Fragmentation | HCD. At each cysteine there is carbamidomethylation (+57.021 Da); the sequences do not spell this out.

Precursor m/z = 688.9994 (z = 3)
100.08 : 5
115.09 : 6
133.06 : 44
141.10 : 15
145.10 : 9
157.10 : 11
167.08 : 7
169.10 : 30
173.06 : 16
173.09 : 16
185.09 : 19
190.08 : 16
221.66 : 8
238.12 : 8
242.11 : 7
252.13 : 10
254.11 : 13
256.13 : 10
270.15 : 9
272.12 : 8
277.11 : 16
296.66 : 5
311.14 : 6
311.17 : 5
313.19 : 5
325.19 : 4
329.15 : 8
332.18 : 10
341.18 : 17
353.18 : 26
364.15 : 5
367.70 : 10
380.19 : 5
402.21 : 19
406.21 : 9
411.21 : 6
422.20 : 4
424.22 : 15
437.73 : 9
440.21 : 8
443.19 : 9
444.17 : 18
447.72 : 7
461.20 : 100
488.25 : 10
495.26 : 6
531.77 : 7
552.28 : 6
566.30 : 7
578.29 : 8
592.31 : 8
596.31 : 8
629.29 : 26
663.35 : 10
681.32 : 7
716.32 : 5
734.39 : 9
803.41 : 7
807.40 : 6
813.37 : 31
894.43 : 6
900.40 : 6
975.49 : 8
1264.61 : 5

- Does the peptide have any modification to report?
  No, none.

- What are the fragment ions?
  y1 133.06 | y2 190.08 | y3 277.11 | y4 364.15 | y5 461.20 | y7 629.29 | y8 716.32 | y9 813.37 | y10 900.40 | b2 173.09 | b3 270.15 | b4 341.18 | b7 596.31 | y2-NH3 173.06 | y5-H2O 443.19 | y5-NH3 444.17 | b3-H2O 252.13 | b7-H2O 578.29 | b12-H2O 975.49 | a2 145.10 | a4 313.19 | int(PA-CO) 141.10 | int(PS-CO) 157.10 | int(PS-H2O) 167.08 | int(PA) 169.10 | int(PS) 185.09 | int(APS-H2O) 238.12 | int(SPS-H2O) 254.11 | int(APS) 256.13 | int(SPS) 272.12 | int(APAA) 311.17 | int(PSSG) 329.15 | int(PAPS) 353.18 | int(PAPSA) 424.22 | int(PAPSS) 440.21 | int(PSAPAA) 495.26

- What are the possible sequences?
  ATPAPSAPAAASATSPSPAPSSGN
Reliability: secure, 99%

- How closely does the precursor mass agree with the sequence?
  The calculated m/z comes out at 688.9993, for an error of +0.2 ppm.